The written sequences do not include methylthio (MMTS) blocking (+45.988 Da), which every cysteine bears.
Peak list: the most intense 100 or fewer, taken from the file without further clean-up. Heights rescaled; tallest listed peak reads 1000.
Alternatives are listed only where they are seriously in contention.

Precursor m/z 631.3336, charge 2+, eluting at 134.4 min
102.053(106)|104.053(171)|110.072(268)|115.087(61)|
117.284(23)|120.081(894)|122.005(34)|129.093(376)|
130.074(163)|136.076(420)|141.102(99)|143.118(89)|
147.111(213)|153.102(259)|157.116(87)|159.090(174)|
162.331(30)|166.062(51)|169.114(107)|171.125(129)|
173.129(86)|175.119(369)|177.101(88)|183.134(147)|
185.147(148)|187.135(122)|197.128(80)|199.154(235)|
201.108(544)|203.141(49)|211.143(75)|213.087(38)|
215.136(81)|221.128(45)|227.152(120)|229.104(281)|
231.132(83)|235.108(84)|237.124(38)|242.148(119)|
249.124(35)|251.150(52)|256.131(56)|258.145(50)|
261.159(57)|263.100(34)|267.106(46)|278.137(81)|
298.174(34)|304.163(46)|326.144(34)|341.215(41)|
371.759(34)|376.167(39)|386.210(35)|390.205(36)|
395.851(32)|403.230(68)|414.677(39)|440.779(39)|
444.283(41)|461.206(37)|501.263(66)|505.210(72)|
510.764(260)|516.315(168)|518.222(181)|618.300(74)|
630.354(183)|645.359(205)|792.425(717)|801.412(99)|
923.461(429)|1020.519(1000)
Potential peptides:
* GALPMFELVER [0.99]
Molecular formula: C57H92N14O16S; Calculated mass: 1260.6536 Da; Matched intensity: 43%; Bonds covered: 8 of 10; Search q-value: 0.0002; From protein: Cysteine protease ATG4B (ATG4B, Q6PZ02); Location: 344-354; Neutral mass: 1260.653 Da; Order not shown by the fragments: G1-L3
Peak labels: 175.119 is y1, 304.163 is y2, 403.230 is y3, 516.315 is y4, 645.359 is y5, 792.425 is y6, 923.461 is y7, 1020.519 is y8, 510.764 is y8^2+, 242.148 is b3, 211.143 is internal LP, 376.167 is internal PMF, 390.205 is internal FEL, 505.210 is internal PMFE, 618.300 is internal PMFEL, 104.053 is M immonium, 120.081 is F immonium

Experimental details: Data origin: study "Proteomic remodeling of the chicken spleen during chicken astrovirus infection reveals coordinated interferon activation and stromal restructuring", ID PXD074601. Species sampled: Gallus gallus. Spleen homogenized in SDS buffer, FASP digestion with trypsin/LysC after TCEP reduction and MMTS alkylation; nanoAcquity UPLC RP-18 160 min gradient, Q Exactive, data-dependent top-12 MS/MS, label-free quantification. Experimental condition: strain: specific-pathogen-free White Leghorn; material: spleen; time: 4 days post-infection. Proteolysis: trypsin. Data were collected on Q Exactive.